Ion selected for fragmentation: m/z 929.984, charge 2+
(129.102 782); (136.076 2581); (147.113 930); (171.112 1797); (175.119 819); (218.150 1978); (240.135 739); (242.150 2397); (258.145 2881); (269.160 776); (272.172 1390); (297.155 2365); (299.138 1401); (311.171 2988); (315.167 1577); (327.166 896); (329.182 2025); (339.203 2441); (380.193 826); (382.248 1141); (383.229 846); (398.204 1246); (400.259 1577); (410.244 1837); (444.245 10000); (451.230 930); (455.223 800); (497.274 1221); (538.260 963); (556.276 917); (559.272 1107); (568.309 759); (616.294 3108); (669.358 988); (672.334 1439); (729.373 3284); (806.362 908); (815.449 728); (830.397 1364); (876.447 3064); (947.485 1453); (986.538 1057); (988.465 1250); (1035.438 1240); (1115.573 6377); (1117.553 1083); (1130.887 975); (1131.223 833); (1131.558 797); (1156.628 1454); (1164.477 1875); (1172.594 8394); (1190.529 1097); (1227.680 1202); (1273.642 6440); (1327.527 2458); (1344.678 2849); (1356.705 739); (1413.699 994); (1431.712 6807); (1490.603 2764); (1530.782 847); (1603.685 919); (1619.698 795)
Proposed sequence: IGASVSATGPAAFLGDPEAK - 99%
Elemental formula: C82H131N21O28; Explained intensity: 63%; Bonds covered: 16 of 19; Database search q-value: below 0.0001; Protein match: Amino acid/amide ABC transporter substrate-binding protein, HAAT family (Pden_4797, A1BBG4); Taxon: Paracoccus denitrificans; Measured neutral mass: 1857.953 Da
Assigned peaks: 129.102 is y1-H2O, 147.113 is y1, 171.112 is b2, 218.150 is y2, 240.135 is int(PAA), 242.150 is b3, 297.155 is int(GPAA), 311.171 is b4-H2O, 315.167 is int(GASV), 327.166 is int(ATGP), 329.182 is b4, 410.244 is b5-H2O, 444.245 is y4, 497.274 is b6-H2O, 559.272 is y5, 568.309 is b7-H2O, 616.294 is y6, 669.358 is b8-H2O, 729.373 is y7, 876.447 is y8, 947.485 is y9, 1115.573 is y11, 1172.594 is y12, 1273.642 is y13, 1344.678 is y14, 1413.699 is y15-H2O, 1431.712 is y15, 1530.782 is y16
Further peaks fit a co-eluting peptide: TGVIYYENDSDVNESR (2+, m/z 930.92): 175.119 is y1, 258.145 is b3, 806.362 is y7, 1035.438 is y9, 1164.477 is y10, 1490.603 is y12, 1603.685 is y13

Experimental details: Derived from Paracoccus denitrificans SD1. Sample conditions: material: cells. Proteolysis was carried out with trypsin. The peptide ions were fragmented by HCD; the mass spectrometer was Orbitrap Exploris 480.